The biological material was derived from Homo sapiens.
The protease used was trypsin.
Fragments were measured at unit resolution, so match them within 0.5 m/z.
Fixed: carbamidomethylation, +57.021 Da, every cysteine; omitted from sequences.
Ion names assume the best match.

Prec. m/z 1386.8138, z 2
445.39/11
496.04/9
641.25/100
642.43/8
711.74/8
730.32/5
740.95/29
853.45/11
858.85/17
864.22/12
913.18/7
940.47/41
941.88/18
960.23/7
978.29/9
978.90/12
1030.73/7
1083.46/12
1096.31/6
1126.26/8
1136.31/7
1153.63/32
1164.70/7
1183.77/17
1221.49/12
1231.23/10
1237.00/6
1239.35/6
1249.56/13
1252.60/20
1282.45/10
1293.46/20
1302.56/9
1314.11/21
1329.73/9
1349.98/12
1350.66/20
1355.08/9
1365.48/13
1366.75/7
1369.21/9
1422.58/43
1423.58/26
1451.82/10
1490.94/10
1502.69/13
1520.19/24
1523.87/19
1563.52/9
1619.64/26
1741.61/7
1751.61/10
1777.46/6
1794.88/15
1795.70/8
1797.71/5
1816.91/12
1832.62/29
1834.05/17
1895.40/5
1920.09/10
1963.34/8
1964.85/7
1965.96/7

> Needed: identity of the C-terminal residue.
K = lysine.

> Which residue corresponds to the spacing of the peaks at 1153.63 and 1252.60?
Spacing 98.97 -> valine (V), residue mass 99.07.

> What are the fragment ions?
641.25 = y6 | 853.45 = y8 | 940.47 = y9 | 1153.63 = y11 | 1252.60 = y12 | 1365.48 = y13 | 1422.58 = y14 | 711.74 = y14^2 | 1523.87 = y15 | 1794.88 = y18 | 1083.46 = y22^2 | 1302.56 = y26^2 | 978.29 = b10 | 1136.31 = b12 | 1249.56 = b13 | 1350.66 = b14 | 1619.64 = b17 | 1920.09 = b20 | 960.23 = b10-H2O | 1502.69 = b16-H2O | 1221.49 = a13 | 642.43 = y6 iso1 | 1423.58 = y14 iso1 | 1795.70 = y18 iso1

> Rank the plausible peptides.
PAPQTLTGLVSALTGLVNVSLVPVNALK 99%

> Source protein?
Msx2-interacting protein (SPEN, Q96T58), residues 2642 to 2669.

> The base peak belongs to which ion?
The ion observed at m/z 641.25 is y6. It represents the last 6 residues (PVNALK), charge 1+.